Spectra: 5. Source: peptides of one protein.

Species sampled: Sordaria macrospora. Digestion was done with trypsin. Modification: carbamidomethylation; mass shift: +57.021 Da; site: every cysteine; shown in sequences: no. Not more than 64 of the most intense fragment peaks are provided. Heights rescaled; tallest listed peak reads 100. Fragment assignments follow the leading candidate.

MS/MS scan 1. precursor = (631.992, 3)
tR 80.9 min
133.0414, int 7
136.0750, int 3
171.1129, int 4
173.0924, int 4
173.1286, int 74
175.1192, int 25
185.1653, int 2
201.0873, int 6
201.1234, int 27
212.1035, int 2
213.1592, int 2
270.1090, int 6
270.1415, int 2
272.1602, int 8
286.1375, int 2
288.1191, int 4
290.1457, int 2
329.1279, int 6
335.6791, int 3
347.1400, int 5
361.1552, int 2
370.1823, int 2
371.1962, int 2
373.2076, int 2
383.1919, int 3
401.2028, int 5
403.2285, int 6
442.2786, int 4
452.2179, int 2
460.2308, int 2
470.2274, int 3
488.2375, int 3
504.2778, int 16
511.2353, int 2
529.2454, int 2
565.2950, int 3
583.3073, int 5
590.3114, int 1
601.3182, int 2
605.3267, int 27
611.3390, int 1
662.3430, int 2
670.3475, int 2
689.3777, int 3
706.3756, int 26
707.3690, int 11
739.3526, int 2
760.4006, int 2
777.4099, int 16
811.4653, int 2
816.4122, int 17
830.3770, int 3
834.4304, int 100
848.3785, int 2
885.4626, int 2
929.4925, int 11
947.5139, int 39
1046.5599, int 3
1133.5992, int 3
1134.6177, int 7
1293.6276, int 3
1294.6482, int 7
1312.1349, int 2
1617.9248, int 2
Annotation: 175.1192 y1; 290.1457 y2; 403.2285 y3; 504.2778 y4; 605.3267 y5; 706.3756 y6; 777.4099 y7; 834.4304 y8; 947.5139 y9; 201.1234 b2; 272.1602 b3; 401.2028 b4; 488.2375 b5; 601.3182 b6; 848.3785 b8; 383.1919 b4-H2O; 470.2274 b5-H2O; 583.3073 b6-H2O; 830.3770 b8-H2O; 173.1286 a2; 373.2076 a4; 171.1129 internal LG; 173.0924 internal AT; 185.1653 internal VL-CO; 201.0873 internal AE; 213.1592 internal VL; 270.1090 internal AES-H2O; 288.1191 internal AES; 329.1279 internal CSV-H2O; 347.1400 internal CSV; 361.1552 internal SIC; 133.0414 imm C(cam)
Proposed peptide: SIAESICSVLGATTTLDR (99%)

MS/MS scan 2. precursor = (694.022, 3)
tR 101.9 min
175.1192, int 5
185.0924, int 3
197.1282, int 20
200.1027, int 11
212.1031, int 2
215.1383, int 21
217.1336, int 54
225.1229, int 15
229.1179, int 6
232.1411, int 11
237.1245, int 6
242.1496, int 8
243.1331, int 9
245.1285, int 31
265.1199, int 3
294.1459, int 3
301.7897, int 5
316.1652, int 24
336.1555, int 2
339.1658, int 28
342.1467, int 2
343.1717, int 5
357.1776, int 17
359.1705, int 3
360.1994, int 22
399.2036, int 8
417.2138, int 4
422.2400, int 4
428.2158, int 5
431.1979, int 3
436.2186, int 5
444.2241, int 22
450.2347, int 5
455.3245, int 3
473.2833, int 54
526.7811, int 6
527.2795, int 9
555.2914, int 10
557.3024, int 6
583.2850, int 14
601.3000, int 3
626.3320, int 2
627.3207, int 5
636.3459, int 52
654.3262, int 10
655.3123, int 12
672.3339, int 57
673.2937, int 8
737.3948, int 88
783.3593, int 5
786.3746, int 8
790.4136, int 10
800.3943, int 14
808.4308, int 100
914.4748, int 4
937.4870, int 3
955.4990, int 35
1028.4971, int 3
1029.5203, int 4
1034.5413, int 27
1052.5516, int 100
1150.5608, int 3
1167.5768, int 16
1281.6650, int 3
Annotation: 175.1192 y1; 232.1411 y2; 360.1994 y3; 473.2833 y4; 636.3459 y5; 737.3948 y6; 808.4308 y7; 955.4990 y8; 1052.5516 y9; 526.7811 y9++; 1167.5768 y10; 243.1331 b2; 357.1776 b3; 601.3000 b5; 672.3339 b6; 800.3943 b7; 1028.4971 b9; 343.1717 y3-NH3; 790.4136 y7-H2O; 937.4870 y8-H2O; 1034.5413 y9-H2O; 1150.5608 y10-NH3; 225.1229 b2-H2O; 339.1658 b3-H2O; 436.2186 b4-H2O; 583.2850 b5-H2O; 654.3262 b6-H2O; 655.3123 b6-NH3; 215.1383 a2; 200.1027 internal AQ; 212.1031 internal NP; 217.1336 internal PF-CO; 229.1179 internal LD; 237.1245 internal TY-CO; 242.1496 internal QL; 245.1285 internal PF; 265.1199 internal TY; 316.1652 internal PFA; 336.1555 internal ATY; 359.1705 internal NPF; 417.2138 internal PFAT; 428.2158 internal AQLD; 444.2241 internal PFAQ
Proposed peptide: ELNPFAQLDPFATYIQGR (99%)

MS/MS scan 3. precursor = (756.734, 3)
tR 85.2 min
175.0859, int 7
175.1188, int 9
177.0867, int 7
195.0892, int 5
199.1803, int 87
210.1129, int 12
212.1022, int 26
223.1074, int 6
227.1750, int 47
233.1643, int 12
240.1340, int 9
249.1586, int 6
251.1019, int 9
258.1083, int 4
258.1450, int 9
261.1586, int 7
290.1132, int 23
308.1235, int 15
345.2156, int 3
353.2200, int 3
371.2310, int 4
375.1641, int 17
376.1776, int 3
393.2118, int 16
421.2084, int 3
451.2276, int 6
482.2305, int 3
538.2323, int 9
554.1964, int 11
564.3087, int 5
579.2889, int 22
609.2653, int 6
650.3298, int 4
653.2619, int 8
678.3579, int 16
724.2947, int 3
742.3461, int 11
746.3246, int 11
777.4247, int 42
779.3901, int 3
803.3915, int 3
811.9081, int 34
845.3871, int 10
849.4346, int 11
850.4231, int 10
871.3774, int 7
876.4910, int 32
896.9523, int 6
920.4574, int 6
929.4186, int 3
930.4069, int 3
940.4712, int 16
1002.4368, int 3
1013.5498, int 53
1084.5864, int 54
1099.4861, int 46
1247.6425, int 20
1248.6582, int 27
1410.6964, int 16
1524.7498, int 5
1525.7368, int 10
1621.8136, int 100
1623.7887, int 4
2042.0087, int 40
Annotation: 175.1188 y1; 451.2276 y3; 564.3087 y4; 678.3579 y5; 777.4247 y6; 876.4910 y7; 1013.5498 y8; 1084.5864 y9; 1247.6425 y10; 1410.6964 y11; 1524.7498 y12; 1621.8136 y13; 2042.0087 y17; 227.1750 b2; 199.1803 a2; 212.1022 internal PN; 223.1074 internal YS-CO; 240.1340 internal SGL-H2O; 251.1019 internal YS; 258.1450 internal SGL; 290.1132 internal YSG-H2O; 308.1235 internal YSG; 375.1641 internal PNY; 421.2084 internal LYSG; 609.2653 internal PNYYA; 746.3246 internal PNYYAH
Proposed peptide: LLYSGLPNYYAHVVNLFER (99%)
Likely interfering peptide: IFTPLLHYLDDNKEIIPMEYPYGSR, charge 4, m/z 756.88; its peaks: 261.1586 b2; 482.2305 y4; 579.2889 y5; 742.3461 y6; 1002.4368 y8; 1099.4861 y9

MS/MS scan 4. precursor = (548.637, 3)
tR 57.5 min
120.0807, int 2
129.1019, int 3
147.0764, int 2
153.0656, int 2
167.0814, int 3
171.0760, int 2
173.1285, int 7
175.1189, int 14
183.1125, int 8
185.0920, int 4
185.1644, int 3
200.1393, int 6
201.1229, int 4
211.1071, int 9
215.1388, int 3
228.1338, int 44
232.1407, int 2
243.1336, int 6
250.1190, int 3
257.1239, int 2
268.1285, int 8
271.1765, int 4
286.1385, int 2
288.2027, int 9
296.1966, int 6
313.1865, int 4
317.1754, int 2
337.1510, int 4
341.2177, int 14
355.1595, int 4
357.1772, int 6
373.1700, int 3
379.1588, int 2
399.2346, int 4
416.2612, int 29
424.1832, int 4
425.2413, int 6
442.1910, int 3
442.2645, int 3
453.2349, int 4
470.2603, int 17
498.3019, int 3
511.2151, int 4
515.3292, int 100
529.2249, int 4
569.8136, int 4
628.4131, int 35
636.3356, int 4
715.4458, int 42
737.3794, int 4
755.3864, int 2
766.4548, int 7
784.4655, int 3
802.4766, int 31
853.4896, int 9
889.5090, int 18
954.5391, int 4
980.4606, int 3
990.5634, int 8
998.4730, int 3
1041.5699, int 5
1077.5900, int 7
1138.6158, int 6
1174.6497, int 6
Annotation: 175.1189 y1; 288.2027 y2; 416.2612 y3; 515.3292 y4; 628.4131 y5; 715.4458 y6; 802.4766 y7; 889.5090 y8; 990.5634 y9; 1077.5900 y10; 1174.6497 y11; 228.1338 b2; 341.2177 b3; 470.2603 b4; 755.3864 b7; 271.1765 y2-NH3; 399.2346 y3-NH3; 498.3019 y4-NH3; 784.4655 y7-H2O; 211.1071 b2-NH3; 453.2349 b4-NH3; 636.3356 b6-H2O; 737.3794 b7-H2O; 998.4730 b10-H2O; 200.1393 a2; 442.2645 a4; 167.0814 internal PS-H2O; 173.1285 internal SI-CO; 183.1125 internal SI-H2O; 185.0920 internal PS; 201.1229 internal SI; 215.1388 internal LE-CO; 243.1336 internal LE; 268.1285 internal PST-H2O; 286.1385 internal PST; 357.1772 internal NLE; 373.1700 internal PSTS
Proposed peptide: LNLEPSTSSSIVQIR (99%)

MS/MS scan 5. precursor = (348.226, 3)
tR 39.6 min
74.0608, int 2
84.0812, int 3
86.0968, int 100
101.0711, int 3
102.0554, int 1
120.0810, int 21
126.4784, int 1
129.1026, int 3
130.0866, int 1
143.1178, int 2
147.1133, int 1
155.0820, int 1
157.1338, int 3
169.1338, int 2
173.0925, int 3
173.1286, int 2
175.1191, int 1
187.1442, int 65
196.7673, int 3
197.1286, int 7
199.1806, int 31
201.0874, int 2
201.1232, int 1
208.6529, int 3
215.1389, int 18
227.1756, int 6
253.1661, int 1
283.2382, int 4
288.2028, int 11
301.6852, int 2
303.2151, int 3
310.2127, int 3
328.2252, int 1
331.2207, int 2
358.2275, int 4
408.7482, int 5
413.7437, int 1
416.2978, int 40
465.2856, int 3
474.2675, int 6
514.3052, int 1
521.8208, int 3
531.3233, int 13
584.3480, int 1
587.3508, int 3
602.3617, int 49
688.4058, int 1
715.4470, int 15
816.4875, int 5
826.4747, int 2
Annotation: 147.1133 y1; 74.0608 y1++; 303.2151 y2; 416.2978 y3; 208.6529 y3++; 531.3233 y4; 602.3617 y5; 301.6852 y5++; 715.4470 y6; 358.2275 y6++; 816.4875 y7; 408.7482 y7++; 227.1756 b2; 328.2252 b3; 129.1026 y1-H2O; 130.0866 y1-NH3; 514.3052 y4-NH3; 584.3480 y5-H2O; 310.2127 b3-H2O; 199.1806 a2; 187.1442 internal LT-CO; 197.1286 internal LT-H2O; 215.1389 internal LT; 84.0812 imm K-NH3; 86.0968 imm L/I
Proposed peptide: LLTLADIRK (99%)

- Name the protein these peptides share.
  Nucleoporin NUP120 (SMACR_04276, A0A8S8ZYE1).

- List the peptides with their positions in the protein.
  LNLEPSTSSSIVQIR (15-29), SIAESICSVLGATTTLDR (469-486), ELNPFAQLDPFATYIQGR (832-849), LLYSGLPNYYAHVVNLFER (893-911), LLTLADIRK (1214-1222).

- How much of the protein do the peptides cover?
  79 of its 1255 residues (6%).